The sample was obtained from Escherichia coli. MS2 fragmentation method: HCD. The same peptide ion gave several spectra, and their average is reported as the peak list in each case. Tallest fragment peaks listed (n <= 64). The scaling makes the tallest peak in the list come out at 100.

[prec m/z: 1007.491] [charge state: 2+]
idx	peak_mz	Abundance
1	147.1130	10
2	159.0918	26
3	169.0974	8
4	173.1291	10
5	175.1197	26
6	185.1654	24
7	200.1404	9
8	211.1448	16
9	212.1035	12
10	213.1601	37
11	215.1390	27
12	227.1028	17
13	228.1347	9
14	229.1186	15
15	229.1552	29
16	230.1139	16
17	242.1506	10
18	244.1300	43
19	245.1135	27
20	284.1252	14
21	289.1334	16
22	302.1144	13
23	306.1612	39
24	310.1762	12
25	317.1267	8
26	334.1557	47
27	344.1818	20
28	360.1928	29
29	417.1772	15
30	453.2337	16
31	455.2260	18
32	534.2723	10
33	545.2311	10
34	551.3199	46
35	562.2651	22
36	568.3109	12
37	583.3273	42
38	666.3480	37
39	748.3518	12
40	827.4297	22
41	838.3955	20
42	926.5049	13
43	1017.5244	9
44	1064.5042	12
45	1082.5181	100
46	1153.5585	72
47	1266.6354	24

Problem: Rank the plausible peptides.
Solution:
#1 WFIDWIAPFGDN(deam)GALYK: very strong

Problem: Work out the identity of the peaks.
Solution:
m/z 147.1130: y1+
m/z 159.0918: W immonium
m/z 169.0974: AP internal
m/z 229.1186: ID internal
m/z 242.1506: GAL internal
m/z 302.1144: DW internal
m/z 306.1612: a2+
m/z 310.1762: y2+
m/z 334.1557: b2+
m/z 417.1772: PFGD internal
m/z 534.2723: a4+
m/z 551.3199: y5+
m/z 562.2651: b4+
m/z 666.3480: y6+
m/z 748.3518: b5+
m/z 838.3955: y8+
m/z 1064.5042: y10-H2O+
m/z 1082.5181: y10+
m/z 1153.5585: y11+
m/z 1266.6354: y12+